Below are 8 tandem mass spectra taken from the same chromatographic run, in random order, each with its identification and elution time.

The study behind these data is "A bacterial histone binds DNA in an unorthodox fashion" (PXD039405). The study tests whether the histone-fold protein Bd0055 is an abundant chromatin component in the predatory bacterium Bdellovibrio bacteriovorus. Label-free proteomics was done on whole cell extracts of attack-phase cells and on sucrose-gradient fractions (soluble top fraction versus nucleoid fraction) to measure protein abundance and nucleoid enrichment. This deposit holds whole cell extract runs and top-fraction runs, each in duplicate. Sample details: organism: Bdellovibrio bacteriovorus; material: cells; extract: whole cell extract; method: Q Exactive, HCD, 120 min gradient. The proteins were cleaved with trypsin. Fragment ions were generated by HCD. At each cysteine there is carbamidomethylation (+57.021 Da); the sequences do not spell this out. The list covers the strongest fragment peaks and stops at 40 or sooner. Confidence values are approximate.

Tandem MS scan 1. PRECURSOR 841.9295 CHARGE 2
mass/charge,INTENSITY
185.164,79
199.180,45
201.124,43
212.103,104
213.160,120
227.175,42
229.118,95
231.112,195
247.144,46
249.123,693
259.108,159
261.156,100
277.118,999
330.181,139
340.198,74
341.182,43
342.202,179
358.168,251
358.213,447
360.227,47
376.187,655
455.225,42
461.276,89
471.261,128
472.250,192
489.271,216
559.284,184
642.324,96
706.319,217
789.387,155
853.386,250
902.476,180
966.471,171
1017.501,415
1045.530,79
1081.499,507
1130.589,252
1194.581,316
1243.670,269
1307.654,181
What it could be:
1) EFVLLDLFM(ox)SNPNK	almost certain, 99%
Ion assignments: y2 at 261.156, y3 at 358.213, y4 at 472.250, y5 at 559.284, y6 at 706.319, y7 at 853.386, y8 at 966.471, y9 at 1081.499, y10 at 1194.581, b2 at 277.118, b3 at 376.187, b4 at 489.271, y3-H2O at 340.198, y3-NH3 at 341.182, y4-NH3 at 455.225, y6-CH4SO at 642.324, y7-CH4SO at 789.387, y8-CH4SO at 902.476, y9-CH4SO at 1017.501, y10-CH4SO at 1130.589, y11-CH4SO at 1243.670, b2-H2O at 259.108, b4-H2O at 471.261, a2 at 249.123, a4 at 461.276, int VL-CO at 185.164, int LL-CO at 199.180, int LD-CO at 201.124, int NP at 212.103, int VL at 213.160, int LL at 227.175, int LD at 229.118, int FV at 247.144, int LLD at 342.202, int FVL at 360.227
Eluted at 139.0 min

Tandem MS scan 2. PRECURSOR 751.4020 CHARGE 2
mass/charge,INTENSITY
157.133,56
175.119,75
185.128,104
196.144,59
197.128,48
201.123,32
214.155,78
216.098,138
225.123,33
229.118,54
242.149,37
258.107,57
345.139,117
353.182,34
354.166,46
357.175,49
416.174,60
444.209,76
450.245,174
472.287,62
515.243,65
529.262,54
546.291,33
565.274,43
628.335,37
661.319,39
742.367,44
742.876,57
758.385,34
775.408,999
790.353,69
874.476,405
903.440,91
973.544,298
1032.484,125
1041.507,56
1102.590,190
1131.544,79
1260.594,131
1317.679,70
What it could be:
1) IASQEVVPLDQFR	almost certain, 99%
Ion assignments: y1 at 175.119, y3 at 450.245, y4 at 565.274, y6 at 775.408, y7 at 874.476, y8 at 973.544, y9 at 1102.590, y11 at 1317.679, b2 at 185.128, b5 at 529.262, b6 at 628.335, y6-NH3 at 758.385, a2 at 157.133, int VP at 197.128, int EV-CO at 201.123, int SQ at 216.098, int EV at 229.118, int QE at 258.107, int SQE at 345.139, int QEV at 357.175, int SQEV at 444.209
Eluted at 106.9 min

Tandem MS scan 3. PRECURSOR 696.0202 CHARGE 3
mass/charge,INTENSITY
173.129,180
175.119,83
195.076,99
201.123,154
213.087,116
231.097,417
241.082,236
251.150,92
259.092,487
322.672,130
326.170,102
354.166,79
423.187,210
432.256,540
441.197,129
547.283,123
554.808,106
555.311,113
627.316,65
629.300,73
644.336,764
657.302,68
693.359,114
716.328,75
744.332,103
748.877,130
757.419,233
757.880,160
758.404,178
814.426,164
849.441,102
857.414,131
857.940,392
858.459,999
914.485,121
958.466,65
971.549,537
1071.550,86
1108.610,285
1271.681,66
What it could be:
1) EEISLENYHLTLPDGSLR	almost certain, 99%
Ion assignments: y1 at 175.119, y4 at 432.256, y5 at 547.283, y6 at 644.336, y6²⁺ at 322.672, y7 at 757.419, y8 at 858.459, y9 at 971.549, y10 at 1108.610, y10²⁺ at 554.808, y11 at 1271.681, y12²⁺ at 693.359, y13²⁺ at 757.880, y14²⁺ at 814.426, y15²⁺ at 857.940, y16²⁺ at 914.485, b2 at 259.092, y13-H2O²⁺ at 748.877, b2-H2O at 241.082, b3-H2O at 354.166, b4-H2O at 441.197, a2 at 231.097, int IS-CO at 173.129, int IS at 201.123, int PD at 213.087, int HL at 251.150, int LPD at 326.170, y10²⁺ M+1 at 555.311
Eluted at 122.5 min

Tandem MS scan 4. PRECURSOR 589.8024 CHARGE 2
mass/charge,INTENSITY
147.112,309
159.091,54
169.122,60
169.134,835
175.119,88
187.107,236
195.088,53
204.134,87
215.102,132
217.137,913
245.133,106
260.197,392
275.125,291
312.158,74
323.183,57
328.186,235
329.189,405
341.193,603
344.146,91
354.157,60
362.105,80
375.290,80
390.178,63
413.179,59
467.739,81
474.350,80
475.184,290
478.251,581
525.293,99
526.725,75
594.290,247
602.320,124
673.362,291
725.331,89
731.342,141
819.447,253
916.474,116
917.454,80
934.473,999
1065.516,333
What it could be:
1) IMDDLIHHGK	almost certain, 99%
Ion assignments: y1 at 147.112, y2 at 204.134, y3 at 341.193, y4 at 478.251, y7 at 819.447, y8 at 934.473, y8²⁺ at 467.739, y9 at 1065.516, b2 at 245.133, b4 at 475.184, y2-NH3 at 187.107, y3-H2O at 323.183, y8-NH3 at 917.454, a2 at 217.137, int HG at 195.088, int HH at 275.125, int DDL at 344.146
Eluted at 55.2 min

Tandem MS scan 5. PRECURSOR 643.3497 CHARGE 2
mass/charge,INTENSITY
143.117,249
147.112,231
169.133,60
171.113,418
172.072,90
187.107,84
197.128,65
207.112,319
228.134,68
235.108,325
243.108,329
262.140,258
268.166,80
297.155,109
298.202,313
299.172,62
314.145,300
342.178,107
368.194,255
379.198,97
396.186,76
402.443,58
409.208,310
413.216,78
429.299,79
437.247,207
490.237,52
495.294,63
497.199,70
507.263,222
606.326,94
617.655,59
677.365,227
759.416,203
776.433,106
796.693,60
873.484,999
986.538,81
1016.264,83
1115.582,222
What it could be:
1) VAGNAPVAVQMTK	almost certain, 99%
Ion assignments: y1 at 147.112, y3 at 379.198, y4 at 507.263, y5 at 606.326, y6 at 677.365, y7 at 776.433, y8 at 873.484, y8²⁺ at 437.247, y11 at 1115.582, b2 at 171.113, b3 at 228.134, b4 at 342.178, b5 at 413.216, y4-NH3 at 490.237, y7-NH3 at 759.416, b5-NH3 at 396.186, a2 at 143.117, int PV-CO at 169.133, int GN at 172.072, int PV at 197.128, int AGN at 243.108, int APV at 268.166, int AVQ at 299.172, int AGNA at 314.145, int PVAVQ at 495.294
Eluted at 63.9 min

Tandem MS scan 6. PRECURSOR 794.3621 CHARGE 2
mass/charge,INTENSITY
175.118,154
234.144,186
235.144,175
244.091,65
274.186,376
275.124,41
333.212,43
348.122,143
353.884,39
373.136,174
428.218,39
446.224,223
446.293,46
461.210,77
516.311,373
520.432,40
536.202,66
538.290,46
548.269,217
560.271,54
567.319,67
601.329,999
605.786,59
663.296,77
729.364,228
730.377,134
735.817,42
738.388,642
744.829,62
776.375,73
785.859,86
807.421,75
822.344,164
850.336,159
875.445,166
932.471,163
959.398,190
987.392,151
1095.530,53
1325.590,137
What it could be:
1) VYDDYGHHPTEVR	almost certain, 99%
Ion assignments: y1 at 175.118, y2 at 274.186, y5 at 601.329, y6 at 738.388, y7 at 875.445, y8 at 932.471, y9 at 1095.530, y9²⁺ at 548.269, y10²⁺ at 605.786, y11 at 1325.590, y11²⁺ at 663.296, y12²⁺ at 744.829, b7 at 850.336, b8 at 987.392, y12-H2O²⁺ at 735.817, a2 at 235.144, a7 at 822.344, a8 at 959.398, int HH at 275.124
Eluted at 44.3 min

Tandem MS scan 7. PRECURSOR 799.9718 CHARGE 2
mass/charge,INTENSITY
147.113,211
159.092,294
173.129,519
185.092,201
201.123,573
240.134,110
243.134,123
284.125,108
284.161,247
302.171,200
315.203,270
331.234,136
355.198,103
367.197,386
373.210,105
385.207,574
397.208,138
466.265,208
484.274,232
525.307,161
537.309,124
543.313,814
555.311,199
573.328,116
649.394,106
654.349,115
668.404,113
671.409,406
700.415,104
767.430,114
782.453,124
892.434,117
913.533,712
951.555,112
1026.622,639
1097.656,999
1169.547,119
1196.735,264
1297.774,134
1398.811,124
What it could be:
1) SLTTVALLEKPDALK	almost certain, 99%
Ion assignments: y1 at 147.113, y3 at 331.234, y5 at 543.313, y6 at 671.409, y8 at 913.533, y9 at 1026.622, y10 at 1097.656, y11 at 1196.735, y12 at 1297.774, y12²⁺ at 649.394, y13 at 1398.811, b2 at 201.123, b3 at 302.171, b6 at 573.328, y5-H2O at 525.307, b3-H2O at 284.161, b4-H2O at 385.207, b5-H2O at 484.274, b6-H2O at 555.311, b7-H2O at 668.404, a2 at 173.129, int LE at 243.134, int PDA at 284.125, int EKP at 355.198, int TTVA at 373.210, int PDAL at 397.208
Eluted at 99.5 min

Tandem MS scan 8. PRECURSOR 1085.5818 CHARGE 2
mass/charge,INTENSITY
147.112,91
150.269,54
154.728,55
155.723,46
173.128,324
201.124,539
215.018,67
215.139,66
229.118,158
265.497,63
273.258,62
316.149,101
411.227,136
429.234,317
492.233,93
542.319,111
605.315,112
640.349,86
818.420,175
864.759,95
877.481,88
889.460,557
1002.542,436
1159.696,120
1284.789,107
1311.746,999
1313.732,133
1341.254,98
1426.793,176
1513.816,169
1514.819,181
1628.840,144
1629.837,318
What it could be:
1) SLLDLDSDPVIIANVLETDK	almost certain, 99%
Ion assignments: y1 at 147.112, y4 at 492.233, y5 at 605.315, y7 at 818.420, y8 at 889.460, y9 at 1002.542, y12 at 1311.746, y13 at 1426.793, y14 at 1513.816, y15 at 1628.840, b2 at 201.124, b4 at 429.234, b5 at 542.319, b4-H2O at 411.227, a2 at 173.128, int LD at 229.118, int LDS at 316.149, y14 M+1 at 1514.819
Eluted at 140.8 min